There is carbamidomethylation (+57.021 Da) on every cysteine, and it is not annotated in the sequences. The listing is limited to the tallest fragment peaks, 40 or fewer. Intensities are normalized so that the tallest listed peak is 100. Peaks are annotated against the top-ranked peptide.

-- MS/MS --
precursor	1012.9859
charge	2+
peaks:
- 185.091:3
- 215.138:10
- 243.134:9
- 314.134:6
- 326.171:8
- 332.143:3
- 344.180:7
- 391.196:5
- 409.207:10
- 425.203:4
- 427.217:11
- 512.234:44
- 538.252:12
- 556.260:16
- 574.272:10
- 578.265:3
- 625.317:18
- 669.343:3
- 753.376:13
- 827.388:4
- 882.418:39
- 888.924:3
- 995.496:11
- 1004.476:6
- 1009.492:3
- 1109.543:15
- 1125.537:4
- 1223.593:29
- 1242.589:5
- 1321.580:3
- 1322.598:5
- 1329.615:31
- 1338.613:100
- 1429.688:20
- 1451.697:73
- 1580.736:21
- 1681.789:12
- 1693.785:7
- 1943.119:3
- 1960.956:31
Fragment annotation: 425.203: y(3) +S[Formyl]YK; 512.234: y(4) +S; 625.317: y(5) +I; 753.376: y(6) +Q; 882.418: y(7) +E; 995.496: y(8) +I; 1109.543: y(9) +N; 1223.593: y(10) +N; 1338.613: y(11) +D; 1451.697: y(12) +I; 1580.736: y(13) +E; 1681.789: y(14) +T; 243.134: b(2) +EL; 344.180: b(3) +T; 574.272: b(5) +TE; 1321.580: y(11)-NH3; 326.171: b(3)-H2O; 427.217: b(4)-H2O; 556.260: b(5)-H2O; 669.343: b(6)-H2O; 1125.537: b(10)-H2O; 215.138: a(2); 1004.476: precursor-NH3²⁺; 314.134: internal TTE-H2O; 332.143: internal TTE
Likeliest peptide: ELTTEIDNNIEQISS[Formyl]YK
Conf.: 0.85
Modifications: formylation on S15
Mass error: -0.7 ppm
Cleavages seen: 13 of 16
Taxon: Homo sapiens
Order not shown by the fragments: E1-L2, S15-K17

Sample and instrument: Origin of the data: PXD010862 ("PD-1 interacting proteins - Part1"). The sample under study is from Mus musculus. Sample details: material: CD4+ effector T cells; extract: Strep-Tactin affinity purification of PD-1 complexes. Digestion was done with trypsin. Instrument of acquisition: Orbitrap Fusion Lumos. These are deconvoluted peaks, so an ion of higher charge, the precursor included, can appear at its 1+ m/z.